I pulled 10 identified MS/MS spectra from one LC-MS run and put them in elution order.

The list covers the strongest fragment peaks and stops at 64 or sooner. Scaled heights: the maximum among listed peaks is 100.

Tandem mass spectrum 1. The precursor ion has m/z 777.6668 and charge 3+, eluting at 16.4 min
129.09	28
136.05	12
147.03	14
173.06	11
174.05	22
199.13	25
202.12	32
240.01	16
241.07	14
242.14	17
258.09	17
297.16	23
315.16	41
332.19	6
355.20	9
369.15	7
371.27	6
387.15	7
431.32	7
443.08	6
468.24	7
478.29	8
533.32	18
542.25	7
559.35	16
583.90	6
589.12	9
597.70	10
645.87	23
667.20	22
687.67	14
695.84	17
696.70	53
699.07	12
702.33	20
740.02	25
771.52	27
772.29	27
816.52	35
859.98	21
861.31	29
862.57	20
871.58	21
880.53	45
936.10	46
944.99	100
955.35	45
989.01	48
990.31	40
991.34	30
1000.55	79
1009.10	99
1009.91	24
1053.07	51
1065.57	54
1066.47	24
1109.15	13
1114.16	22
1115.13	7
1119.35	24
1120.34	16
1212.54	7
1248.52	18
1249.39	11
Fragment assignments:
147.03 y_1
955.35 y_8
478.29 y_8++
542.25 y_9++
1212.54 y_10
583.90 y_14+++
468.24 b_4
861.31 b_7
431.32 b_7++
990.31 b_8
1119.35 b_9
1248.52 b_10
129.09 y_1-H2O
258.09 y_2-H2O
387.15 y_3-NH3
597.70 y_10-H2O++
533.32 y_4 or y_9-H2O++
136.05 immonium Y
991.34 b_8 M+1
1120.34 b_9 M+1
1249.39 b_10 M+1
Interpretation: [-17.0265]-QVTRDYDEEEQGYDSEKEK
Probability correct: 0.90
PTMs: cyclisation to pyroglutamate on the N-terminus | Formula: C97H143N25O42 | Calculated monoisotopic mass: 2329.9822 Da | Bonds covered: 8 of 18

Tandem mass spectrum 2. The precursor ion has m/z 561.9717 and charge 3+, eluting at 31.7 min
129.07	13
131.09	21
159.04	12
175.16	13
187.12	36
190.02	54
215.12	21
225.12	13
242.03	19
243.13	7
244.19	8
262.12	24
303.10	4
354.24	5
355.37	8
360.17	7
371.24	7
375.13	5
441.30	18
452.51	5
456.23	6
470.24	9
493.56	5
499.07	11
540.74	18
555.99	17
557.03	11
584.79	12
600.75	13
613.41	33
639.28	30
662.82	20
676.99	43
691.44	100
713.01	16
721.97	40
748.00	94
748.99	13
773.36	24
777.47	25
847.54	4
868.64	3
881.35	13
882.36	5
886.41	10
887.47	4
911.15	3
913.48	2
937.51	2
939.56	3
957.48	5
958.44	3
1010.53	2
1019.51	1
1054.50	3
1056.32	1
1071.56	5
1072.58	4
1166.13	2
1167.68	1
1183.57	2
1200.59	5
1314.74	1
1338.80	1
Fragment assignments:
131.09 y_2++
773.36 y_6
886.41 y_7
957.48 y_8
1071.56 y_9
1200.59 y_10
600.75 y_10++
721.97 y_12++
242.03 b_2
371.24 b_3
613.41 b_5
129.07 y_1-H2O
939.56 y_8-H2O
470.24 y_8-H2O++
1054.50 y_9-NH3
225.12 b_2-NH3
354.24 b_3-NH3
713.01 b_12++ or y_12-H2O++
555.99 parent-H2O+++
887.47 y_7 M+1
958.44 y_8 M+1
1072.58 y_9 M+1
Interpretation: LQEIENAINENRIK
Probability correct: 0.99
PTMs: none | Formula: C71H122N22O25 | Calculated monoisotopic mass: 1682.8951 Da | Bonds covered: 8 of 13

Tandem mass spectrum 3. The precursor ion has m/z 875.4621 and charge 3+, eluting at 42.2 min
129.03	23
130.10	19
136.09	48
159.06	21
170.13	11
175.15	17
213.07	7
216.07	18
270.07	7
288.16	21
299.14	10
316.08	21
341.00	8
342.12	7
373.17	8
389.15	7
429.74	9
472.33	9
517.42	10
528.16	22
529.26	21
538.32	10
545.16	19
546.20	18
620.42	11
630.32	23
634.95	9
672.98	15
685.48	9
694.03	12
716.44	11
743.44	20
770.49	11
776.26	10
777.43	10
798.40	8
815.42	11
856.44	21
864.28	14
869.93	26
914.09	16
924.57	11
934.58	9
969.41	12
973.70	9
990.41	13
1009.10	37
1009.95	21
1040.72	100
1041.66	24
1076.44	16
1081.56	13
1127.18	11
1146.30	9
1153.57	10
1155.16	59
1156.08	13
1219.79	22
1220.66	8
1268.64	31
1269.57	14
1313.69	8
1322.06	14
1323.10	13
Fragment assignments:
529.26 y_4
630.32 y_5
743.44 y_6
856.44 y_7
1268.64 y_11
634.95 y_11++
685.48 y_12++
914.09 y_16++
1040.72 y_19++
1155.16 y_22++
1219.79 y_23++
316.08 b_2
373.17 b_3
545.16 b_5
798.40 b_8
129.03 y_1-H2O
288.16 a_2
159.06 immonium W
1269.57 y_11 M+1
Interpretation: WEGGDPGVSNQKTPTTILLTPERK
Probability correct: 0.99
PTMs: none | Formula: C115H186N32O38 | Calculated monoisotopic mass: 2623.3606 Da | Bonds covered: 11 of 23

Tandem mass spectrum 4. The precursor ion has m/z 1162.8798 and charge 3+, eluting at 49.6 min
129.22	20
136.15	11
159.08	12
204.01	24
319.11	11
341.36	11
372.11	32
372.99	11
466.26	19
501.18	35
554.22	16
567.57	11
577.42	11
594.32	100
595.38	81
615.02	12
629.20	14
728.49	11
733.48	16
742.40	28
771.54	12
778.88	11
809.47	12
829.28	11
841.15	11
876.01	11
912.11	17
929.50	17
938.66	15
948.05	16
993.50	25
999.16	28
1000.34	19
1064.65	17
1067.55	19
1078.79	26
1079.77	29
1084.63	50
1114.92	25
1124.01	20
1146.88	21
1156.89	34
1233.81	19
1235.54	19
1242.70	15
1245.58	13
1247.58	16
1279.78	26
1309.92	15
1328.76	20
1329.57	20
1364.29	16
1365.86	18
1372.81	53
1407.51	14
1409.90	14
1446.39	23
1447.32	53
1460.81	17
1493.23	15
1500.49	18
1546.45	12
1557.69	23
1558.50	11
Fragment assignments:
204.01 y_2
341.36 y_3
594.32 y_5
1124.01 y_20++
1372.81 y_25++
372.11 b_3
501.18 b_4
629.20 b_5
742.40 b_6
829.28 b_7
1447.32 b_26++
1235.54 y_22-H2O++
1364.29 y_25-H2O++
993.50 b_18-H2O++
1156.89 parent-H2O+++
136.15 immonium Y
372.99 b_3 M+1
Interpretation: AYHEQLSVAEITNACFEPANQMVKCDPRHGK
Probability correct: 0.90
PTMs: none | Formula: C149H232N44O47S3 | Calculated monoisotopic mass: 3485.6279 Da | Bonds covered: 9 of 30

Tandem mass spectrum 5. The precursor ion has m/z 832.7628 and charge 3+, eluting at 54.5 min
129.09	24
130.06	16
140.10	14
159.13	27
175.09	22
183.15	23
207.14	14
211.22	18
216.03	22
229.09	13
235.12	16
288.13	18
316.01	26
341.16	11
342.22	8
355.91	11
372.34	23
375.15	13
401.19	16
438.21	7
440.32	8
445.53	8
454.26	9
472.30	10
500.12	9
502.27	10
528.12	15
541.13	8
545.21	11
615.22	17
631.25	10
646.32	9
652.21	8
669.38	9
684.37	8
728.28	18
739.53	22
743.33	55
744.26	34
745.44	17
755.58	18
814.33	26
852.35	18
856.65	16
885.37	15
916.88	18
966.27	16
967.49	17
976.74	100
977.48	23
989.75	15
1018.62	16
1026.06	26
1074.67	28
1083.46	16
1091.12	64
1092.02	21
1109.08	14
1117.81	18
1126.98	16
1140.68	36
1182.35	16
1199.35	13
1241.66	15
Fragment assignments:
175.09 y_1
401.19 y_3
502.27 y_4
615.22 y_5
728.28 y_6
1140.68 y_10
1241.66 y_11
976.74 y_18++
1091.12 y_21++
316.01 b_2
545.21 b_5
885.37 b_9
288.13 a_2
500.12 y_13+++ or b_10++
159.13 immonium W
Interpretation: WEGGDPGVSNQKTPTTILLTPER
Probability correct: 0.99
PTMs: none | Formula: C109H174N30O37 | Calculated monoisotopic mass: 2495.2656 Da | Bonds covered: 10 of 22

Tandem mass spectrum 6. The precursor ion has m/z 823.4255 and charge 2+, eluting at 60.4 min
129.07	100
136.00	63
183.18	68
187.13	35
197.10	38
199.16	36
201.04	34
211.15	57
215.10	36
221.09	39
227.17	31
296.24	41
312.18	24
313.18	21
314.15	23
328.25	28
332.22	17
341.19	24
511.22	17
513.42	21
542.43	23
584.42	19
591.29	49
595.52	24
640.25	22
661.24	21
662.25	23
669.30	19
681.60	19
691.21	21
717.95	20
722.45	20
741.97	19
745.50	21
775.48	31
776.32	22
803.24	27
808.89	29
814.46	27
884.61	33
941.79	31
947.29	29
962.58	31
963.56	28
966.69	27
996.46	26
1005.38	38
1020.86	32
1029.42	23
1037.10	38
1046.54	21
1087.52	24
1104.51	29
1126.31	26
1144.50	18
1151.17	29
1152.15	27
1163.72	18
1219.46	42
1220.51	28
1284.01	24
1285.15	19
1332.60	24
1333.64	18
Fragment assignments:
591.29 y_5
662.25 y_6
776.32 y_7
1005.38 y_9
1104.51 y_10
1219.46 y_11
1332.60 y_12
215.10 b_2
314.15 b_3
542.43 b_5
129.07 y_1-H2O
1087.52 y_10-NH3
197.10 b_2-H2O
296.24 b_3-H2O
187.13 a_2
814.46 parent-H2O++
1220.51 y_11 M+1
1333.64 y_12 M+1
Interpretation: ITVLDVNDNAPAFEK
Probability correct: 0.99
PTMs: none | Formula: C73H116N18O25 | Calculated monoisotopic mass: 1644.8359 Da | Bonds covered: 8 of 14

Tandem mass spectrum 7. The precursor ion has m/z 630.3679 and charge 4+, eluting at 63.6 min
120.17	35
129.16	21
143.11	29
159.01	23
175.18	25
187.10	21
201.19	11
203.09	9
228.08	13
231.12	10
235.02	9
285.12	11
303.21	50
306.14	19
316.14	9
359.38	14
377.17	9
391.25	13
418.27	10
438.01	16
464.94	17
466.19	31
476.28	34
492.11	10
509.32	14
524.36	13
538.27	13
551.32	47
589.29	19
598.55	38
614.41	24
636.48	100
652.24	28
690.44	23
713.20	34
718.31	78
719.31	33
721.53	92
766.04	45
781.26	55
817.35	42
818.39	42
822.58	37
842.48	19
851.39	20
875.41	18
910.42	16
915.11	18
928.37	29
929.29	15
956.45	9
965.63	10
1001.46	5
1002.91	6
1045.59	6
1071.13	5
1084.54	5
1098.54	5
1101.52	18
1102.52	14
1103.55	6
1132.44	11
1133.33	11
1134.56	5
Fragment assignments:
175.18 y_1
476.28 y_4
589.29 y_5
690.44 y_6
818.39 y_7
875.41 y_8
159.01 b_2
466.19 b_5
538.27 b_10++
1132.44 b_11
766.04 b_15++
822.58 b_16++
851.39 b_17++
915.11 b_18++
965.63 b_19++
Interpretation: TGLPPSRRLPGAIDVIGQTITISR
Probability correct: 0.90
PTMs: none | Formula: C110H192N34O33 | Calculated monoisotopic mass: 2517.4391 Da | Bonds covered: 11 of 23

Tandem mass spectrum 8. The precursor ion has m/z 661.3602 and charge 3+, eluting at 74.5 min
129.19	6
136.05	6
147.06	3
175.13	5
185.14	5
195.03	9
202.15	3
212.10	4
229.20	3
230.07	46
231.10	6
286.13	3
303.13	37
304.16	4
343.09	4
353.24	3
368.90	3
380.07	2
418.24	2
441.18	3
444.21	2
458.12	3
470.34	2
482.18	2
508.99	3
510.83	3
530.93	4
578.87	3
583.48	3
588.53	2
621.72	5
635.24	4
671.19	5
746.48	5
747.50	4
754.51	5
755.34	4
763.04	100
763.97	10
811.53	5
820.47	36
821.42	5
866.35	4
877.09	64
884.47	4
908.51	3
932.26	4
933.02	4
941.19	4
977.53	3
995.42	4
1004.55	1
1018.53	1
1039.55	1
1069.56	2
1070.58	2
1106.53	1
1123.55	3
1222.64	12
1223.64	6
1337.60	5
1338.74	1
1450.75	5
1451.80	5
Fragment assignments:
175.13 y_1
303.13 y_2
418.24 y_3
578.87 y_9++
671.19 y_11++
763.04 y_13++
820.47 y_14++
877.09 y_15++
941.19 y_16++
230.07 b_2
343.09 b_3
458.12 b_4
286.13 y_2-NH3
212.10 b_2-H2O
441.18 b_4-NH3
908.51 b_9-NH3
202.15 a_2
Interpretation: TQIDPSALVQRLELDQR
Probability correct: 0.99
PTMs: none | Formula: C84H144N26O29 | Calculated monoisotopic mass: 1981.0593 Da | Bonds covered: 9 of 16

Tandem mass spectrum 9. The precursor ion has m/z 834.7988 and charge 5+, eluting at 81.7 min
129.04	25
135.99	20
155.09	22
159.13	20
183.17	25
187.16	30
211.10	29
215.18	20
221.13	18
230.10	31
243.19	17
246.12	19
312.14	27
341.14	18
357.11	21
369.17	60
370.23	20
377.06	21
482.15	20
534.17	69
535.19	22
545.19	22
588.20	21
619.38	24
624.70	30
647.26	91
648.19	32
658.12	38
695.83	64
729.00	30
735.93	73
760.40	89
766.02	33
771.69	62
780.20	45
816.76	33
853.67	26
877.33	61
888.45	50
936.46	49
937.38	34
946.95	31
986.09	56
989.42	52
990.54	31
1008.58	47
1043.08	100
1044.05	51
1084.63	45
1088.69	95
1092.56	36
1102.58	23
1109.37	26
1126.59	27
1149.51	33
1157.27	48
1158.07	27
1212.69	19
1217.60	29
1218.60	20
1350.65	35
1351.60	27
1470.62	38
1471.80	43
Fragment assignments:
534.17 y_4
647.26 y_5
760.40 y_6
888.45 y_7
989.42 y_8
1102.58 y_9
1217.60 y_10
1470.62 y_13
735.93 y_13++
936.46 b_16++
986.09 b_17++
1043.08 b_18++
695.83 b_18+++
1092.56 b_19++
729.00 b_19+++
1157.27 b_20++
853.67 b_22+++
877.33 b_23+++
1350.65 b_24++
482.15 a_4
771.69 b_20+++ or y_14++
535.19 y_4 M+1
648.19 y_5 M+1
990.54 y_8 M+1
1218.60 y_10 M+1
1471.80 y_13 M+1
Interpretation: NHEEEM[+15.9949]KDLRNVSTGDVNVEMNAAPGVDLTQLLNNMR
Probability correct: 0.85
PTMs: oxidation on M6 | Formula: C170H281N53O63S3 | Calculated monoisotopic mass: 4168.9576 Da | Bonds covered: 15 of 36

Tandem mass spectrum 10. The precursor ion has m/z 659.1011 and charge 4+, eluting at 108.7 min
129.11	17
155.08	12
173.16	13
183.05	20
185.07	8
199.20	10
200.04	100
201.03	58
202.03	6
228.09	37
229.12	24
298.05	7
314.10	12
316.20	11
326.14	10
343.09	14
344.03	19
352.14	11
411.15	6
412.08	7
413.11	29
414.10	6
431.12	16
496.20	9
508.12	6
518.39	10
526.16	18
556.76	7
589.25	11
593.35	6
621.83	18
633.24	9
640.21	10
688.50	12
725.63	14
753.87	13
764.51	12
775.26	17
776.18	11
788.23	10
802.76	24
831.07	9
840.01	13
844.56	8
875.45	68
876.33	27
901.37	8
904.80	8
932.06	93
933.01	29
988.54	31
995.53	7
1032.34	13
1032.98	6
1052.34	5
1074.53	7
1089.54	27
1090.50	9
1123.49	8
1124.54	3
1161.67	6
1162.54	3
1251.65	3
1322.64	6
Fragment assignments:
518.39 y_4
589.25 y_5
1123.49 y_9
1251.65 y_10
1322.64 y_11
775.26 y_13++
840.01 y_14++
875.45 y_15++
932.06 y_16++
621.83 y_16+++
988.54 y_17++
1032.34 y_18++
688.50 y_18+++
1089.54 y_19++
764.51 y_20+++
802.76 y_21+++
228.09 b_2
343.09 b_3
129.11 y_1-H2O
326.14 b_3-NH3
640.21 b_6-H2O
200.04 a_2
1124.54 y_9 M+1
Interpretation: NLDLDSIIAEVKAQYEEIAQRSK
Probability correct: 0.99
PTMs: none | Formula: C114H189N31O40 | Calculated monoisotopic mass: 2632.3708 Da | Bonds covered: 14 of 22

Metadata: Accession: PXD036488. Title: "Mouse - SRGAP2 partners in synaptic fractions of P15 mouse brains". The sample was obtained from Mus musculus. Conditions of this sample: strain: Swiss; material: brain synaptic membrane fraction; time: postnatal day 15; extract: co-immunoprecipitation, on-bead tryptic digest. Proteins were cut into peptides with trypsin. Spectra were recorded on Orbitrap Fusion using HCD fragmentation. Fragments were measured at unit resolution, so match them within 0.5 m/z.